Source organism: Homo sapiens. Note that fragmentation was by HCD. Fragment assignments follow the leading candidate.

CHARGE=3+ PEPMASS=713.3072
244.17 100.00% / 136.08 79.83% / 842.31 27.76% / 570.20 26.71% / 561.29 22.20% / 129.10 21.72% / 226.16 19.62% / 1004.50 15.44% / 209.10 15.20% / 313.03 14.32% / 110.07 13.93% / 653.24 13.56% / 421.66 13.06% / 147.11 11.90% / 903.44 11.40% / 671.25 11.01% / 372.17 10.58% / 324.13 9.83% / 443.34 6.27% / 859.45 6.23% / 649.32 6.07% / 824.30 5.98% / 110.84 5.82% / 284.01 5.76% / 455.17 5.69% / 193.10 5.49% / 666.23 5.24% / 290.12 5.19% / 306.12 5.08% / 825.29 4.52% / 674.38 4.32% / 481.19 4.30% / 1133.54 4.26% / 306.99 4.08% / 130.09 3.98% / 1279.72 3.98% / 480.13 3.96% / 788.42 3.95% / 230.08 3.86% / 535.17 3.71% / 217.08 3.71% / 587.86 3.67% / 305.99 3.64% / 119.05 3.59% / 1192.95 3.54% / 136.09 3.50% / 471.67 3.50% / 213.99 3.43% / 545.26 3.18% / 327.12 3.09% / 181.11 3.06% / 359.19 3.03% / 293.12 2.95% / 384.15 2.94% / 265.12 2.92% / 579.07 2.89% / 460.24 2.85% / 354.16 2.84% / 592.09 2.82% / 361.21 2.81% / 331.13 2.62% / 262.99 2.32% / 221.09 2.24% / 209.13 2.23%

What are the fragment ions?
- 147.11: y1 +K
- 244.17: y2 +P
- 359.19: y3 +D
- 460.24: y4 +T
- 561.29: y5 +T
- 674.38: y6 +L
- 788.42: y7 +N
- 903.44: y8 +D
- 1004.50: y9 +T
- 1133.54: y10 +E
- 209.10: b2 +HA
- 324.13: b3 +D
- 455.17: b4 +M
- 570.20: b5 +D
- 671.25: b6 +T
- 842.31: b8 +NG
- 421.66: b8^2+
- 129.10: y1-H2O
- 130.09: y1-NH3
- 226.16: y2-H2O
- 306.12: b3-H2O
- 653.24: b6-H2O
- 327.12: b6-H2O^2+
- 384.15: b7-H2O^2+
- 824.30: b8-H2O
- 825.29: b8-NH3
- 181.11: a2
- 193.10: GY-CO internal
- 217.08: DT internal
- 221.09: GY internal
- 230.08: DN internal
- 265.12: YE-CO internal
- 293.12: YE internal
- 331.13: DTN internal
- 110.07: imm H
- 136.08: imm Y

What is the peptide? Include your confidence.
HADMDTNGYETDNLTTDPK (0.99)